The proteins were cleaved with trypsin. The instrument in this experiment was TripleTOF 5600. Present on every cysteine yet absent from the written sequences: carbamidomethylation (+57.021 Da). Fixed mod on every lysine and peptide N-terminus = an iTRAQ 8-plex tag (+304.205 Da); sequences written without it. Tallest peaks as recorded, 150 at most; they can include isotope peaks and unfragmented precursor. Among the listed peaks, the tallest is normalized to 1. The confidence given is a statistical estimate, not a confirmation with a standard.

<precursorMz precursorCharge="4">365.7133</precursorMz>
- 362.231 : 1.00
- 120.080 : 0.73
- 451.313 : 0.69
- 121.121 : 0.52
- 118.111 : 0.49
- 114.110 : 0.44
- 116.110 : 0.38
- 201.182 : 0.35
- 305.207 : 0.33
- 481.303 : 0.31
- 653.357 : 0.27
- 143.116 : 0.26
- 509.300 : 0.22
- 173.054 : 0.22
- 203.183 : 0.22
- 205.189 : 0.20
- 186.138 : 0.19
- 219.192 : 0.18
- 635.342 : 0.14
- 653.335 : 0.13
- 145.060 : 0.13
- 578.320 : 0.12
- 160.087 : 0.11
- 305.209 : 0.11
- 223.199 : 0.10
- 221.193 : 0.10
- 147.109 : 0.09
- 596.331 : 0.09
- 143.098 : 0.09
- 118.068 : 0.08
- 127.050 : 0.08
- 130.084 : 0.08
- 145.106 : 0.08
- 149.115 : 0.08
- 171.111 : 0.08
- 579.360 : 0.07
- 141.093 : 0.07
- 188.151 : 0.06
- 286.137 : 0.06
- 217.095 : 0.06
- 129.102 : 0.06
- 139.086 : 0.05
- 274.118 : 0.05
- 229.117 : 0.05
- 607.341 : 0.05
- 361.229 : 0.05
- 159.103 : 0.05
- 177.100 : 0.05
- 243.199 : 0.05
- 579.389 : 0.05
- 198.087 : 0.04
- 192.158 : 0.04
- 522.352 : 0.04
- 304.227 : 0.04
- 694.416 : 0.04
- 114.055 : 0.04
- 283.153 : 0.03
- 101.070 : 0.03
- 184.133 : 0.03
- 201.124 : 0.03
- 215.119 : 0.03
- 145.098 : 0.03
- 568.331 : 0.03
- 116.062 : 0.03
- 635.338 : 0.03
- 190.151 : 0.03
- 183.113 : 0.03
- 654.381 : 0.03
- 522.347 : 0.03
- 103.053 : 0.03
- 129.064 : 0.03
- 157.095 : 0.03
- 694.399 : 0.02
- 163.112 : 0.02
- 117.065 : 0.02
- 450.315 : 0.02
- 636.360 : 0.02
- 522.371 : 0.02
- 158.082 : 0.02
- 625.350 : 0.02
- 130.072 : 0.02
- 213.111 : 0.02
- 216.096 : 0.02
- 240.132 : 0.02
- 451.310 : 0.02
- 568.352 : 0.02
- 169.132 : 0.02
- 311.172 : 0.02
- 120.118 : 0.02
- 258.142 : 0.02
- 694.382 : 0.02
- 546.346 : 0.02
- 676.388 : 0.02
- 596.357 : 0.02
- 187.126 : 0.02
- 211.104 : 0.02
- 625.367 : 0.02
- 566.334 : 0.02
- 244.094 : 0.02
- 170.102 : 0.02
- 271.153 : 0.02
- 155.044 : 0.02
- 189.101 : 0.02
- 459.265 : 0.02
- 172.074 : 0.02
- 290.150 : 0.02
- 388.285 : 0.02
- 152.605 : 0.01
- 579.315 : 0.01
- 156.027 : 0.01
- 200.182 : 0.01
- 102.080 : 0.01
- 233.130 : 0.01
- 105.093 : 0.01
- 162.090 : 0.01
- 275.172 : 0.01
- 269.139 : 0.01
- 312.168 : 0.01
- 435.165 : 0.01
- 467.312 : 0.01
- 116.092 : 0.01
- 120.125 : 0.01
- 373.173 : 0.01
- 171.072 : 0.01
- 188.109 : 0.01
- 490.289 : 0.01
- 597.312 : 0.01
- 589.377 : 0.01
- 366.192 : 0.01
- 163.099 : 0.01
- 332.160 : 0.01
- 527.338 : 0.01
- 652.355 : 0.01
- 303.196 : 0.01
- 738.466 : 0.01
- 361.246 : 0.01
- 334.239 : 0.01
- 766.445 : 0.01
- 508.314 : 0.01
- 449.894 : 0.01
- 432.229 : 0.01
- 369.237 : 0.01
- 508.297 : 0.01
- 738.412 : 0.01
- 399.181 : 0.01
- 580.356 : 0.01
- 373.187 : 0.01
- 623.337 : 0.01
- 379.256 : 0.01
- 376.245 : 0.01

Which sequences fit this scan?
GFSGLDGAK
Confidence: firm, 99%

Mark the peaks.
mz,ion
114.11,reporter ion
116.11,reporter ion
118.11,reporter ion
120.12,reporter ion
121.12,reporter ion
240.13,internal SGL-H2O
258.14,internal SGL
286.14,internal GLD
305.21,cleaved tag
334.24,a1
362.23,b1
451.31,y1
481.30,a2
509.30,b2
522.35,y2
568.33,a3
578.32,b3-H2O
596.33,b3
635.34,b4-H2O
653.36,b4
676.39,y4-H2O
694.40,y4